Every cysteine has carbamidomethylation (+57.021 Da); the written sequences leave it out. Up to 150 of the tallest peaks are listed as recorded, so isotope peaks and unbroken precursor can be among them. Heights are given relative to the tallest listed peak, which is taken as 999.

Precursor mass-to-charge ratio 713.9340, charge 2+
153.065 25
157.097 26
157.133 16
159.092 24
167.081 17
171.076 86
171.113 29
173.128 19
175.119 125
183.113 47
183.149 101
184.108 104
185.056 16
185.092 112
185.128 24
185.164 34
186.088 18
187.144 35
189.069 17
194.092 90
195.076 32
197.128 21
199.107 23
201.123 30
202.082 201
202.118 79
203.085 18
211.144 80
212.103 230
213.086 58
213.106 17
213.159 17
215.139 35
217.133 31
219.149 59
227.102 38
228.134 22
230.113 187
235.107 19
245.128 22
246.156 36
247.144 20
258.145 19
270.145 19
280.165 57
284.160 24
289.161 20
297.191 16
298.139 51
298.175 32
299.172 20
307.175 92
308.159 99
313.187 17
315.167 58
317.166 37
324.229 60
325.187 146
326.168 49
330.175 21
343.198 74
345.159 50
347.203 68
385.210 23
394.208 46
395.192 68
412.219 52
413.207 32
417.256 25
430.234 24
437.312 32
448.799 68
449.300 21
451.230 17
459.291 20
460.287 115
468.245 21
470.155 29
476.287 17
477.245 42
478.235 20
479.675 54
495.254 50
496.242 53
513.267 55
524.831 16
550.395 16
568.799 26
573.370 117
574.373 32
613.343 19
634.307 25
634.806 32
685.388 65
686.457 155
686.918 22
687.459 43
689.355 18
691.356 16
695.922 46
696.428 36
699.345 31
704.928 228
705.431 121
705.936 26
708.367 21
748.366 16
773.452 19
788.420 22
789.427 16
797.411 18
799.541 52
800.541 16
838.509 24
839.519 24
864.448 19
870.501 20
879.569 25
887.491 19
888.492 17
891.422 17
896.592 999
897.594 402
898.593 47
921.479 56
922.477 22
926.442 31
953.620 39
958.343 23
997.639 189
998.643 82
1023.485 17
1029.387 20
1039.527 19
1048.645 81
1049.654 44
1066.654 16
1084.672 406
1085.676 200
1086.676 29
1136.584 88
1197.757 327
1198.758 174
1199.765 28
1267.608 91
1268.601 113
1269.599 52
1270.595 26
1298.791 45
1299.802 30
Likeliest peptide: QTLSTPILLLTAR 0.99
Elemental formula: C64H115N17O19
Calculated mass: 1425.8555 Da
Explained intensity: 62%
Bond coverage: 12 of 12
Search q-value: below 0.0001
Precursor neutral mass: 1425.853 Da
Marked peaks:
m/z 175.12: y1
m/z 246.16: y2
m/z 347.20: y3
m/z 460.29: y4
m/z 573.37: y5
m/z 686.46: y6
m/z 799.54: y7
m/z 896.59: y8
m/z 448.80: y8++
m/z 997.64: y9
m/z 1084.67: y10
m/z 1197.76: y11
m/z 1298.79: y12
m/z 230.11: b2
m/z 343.20: b3
m/z 430.23: b4
m/z 330.18: y3-NH3
m/z 879.57: y8-NH3
m/z 1066.65: y10-H2O
m/z 212.10: b2-H2O
m/z 213.09: b2-NH3
m/z 325.19: b3-H2O
m/z 326.17: b3-NH3
m/z 412.22: b4-H2O
m/z 413.21: b4-NH3
m/z 513.27: b5-H2O
m/z 202.12: a2
m/z 704.93: prec-H2O++
m/z 171.11: int TP-CO
m/z 173.13: int LS-CO
m/z 183.11: int LS-H2O
m/z 183.15: int PI-CO
m/z 187.14: int TL-CO
m/z 197.13: int TL-H2O
m/z 199.11: int TP
m/z 201.12: int LS
m/z 211.14: int PI
m/z 215.14: int TL
m/z 324.23: int PIL
m/z 437.31: int PILL
m/z 550.40: int PILLL
m/z 213.11: b2-H2O isotope
m/z 449.30: y8++ isotope
m/z 574.37: y5 isotope
m/z 687.46: y6 isotope
m/z 705.43: prec-H2O++ isotope
m/z 705.94: prec-H2O++ 2nd isotope
m/z 800.54: y7 isotope
m/z 897.59: y8 isotope
m/z 898.59: y8 2nd isotope
m/z 998.64: y9 isotope
m/z 1085.68: y10 isotope
m/z 1086.68: y10 2nd isotope
m/z 1198.76: y11 isotope
m/z 1199.77: y11 2nd isotope
m/z 1299.80: y12 isotope
Likely co-fragmented peptide: SNLVGMGVIPFEFTGGDNRK, 3+, precursor 713.36. Ions: b2 202.08, b3 315.17, y3 417.26, y9 1023.49, y11 1267.61

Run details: Species listed for the study: Alteromonas macleodii and Ruegeria pomeroyi DSS-3. Recorded for this sample: strain: DSS-3; material: cells; medium: acetate. The protease used was trypsin. For these measurements the instrument was Orbitrap Fusion.